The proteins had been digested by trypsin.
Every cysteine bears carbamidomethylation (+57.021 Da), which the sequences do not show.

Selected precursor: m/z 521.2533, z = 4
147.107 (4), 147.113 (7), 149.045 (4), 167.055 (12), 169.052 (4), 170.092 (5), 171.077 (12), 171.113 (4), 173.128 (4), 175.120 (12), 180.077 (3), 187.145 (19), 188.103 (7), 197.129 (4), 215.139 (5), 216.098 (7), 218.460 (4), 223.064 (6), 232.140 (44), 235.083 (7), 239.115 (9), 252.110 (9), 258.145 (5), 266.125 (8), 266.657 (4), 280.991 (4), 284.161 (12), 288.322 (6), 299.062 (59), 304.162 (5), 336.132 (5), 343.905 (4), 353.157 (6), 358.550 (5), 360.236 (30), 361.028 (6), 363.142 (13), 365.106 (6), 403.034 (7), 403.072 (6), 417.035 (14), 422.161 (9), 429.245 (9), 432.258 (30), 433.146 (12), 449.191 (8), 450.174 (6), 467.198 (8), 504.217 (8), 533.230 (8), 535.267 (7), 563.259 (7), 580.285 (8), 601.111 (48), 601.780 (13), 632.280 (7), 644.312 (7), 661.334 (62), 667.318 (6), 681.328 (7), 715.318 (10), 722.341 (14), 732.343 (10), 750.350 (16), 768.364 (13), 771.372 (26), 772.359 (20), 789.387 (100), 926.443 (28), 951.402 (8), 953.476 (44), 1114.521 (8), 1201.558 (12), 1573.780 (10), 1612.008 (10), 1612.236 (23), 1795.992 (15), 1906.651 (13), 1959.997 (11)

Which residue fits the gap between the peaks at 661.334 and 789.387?
The gap equals 128.053 and corresponds to glutamine (Q), which has a residue mass of 128.059.

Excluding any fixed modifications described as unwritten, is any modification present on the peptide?
No, nothing to report.

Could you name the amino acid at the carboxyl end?
Lysine, written K.

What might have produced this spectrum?
NTNHLSTISSTHQNDREK - 98%

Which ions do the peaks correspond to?
  147.11 y1
  188.10 a2
  216.10 b2
  258.15 y2-H2O
  353.16 internal TNH
  432.26 y3
  449.19 b4-H2O
  450.17 b4-NH3
  467.20 b4
  563.26 b5-NH3
  580.29 b5
  661.33 y5
  667.32 b6
  750.35 b7-H2O
  768.36 b7
  771.37 y6-H2O
  772.36 y6-NH3
  789.39 y6
  926.44 y7
  1114.52 y9
  1201.56 y10

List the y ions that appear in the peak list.
y1, y3, y5, y6, y7, y9 and y10.

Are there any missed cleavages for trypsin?
The chain stayed uncut after R16, which makes 1.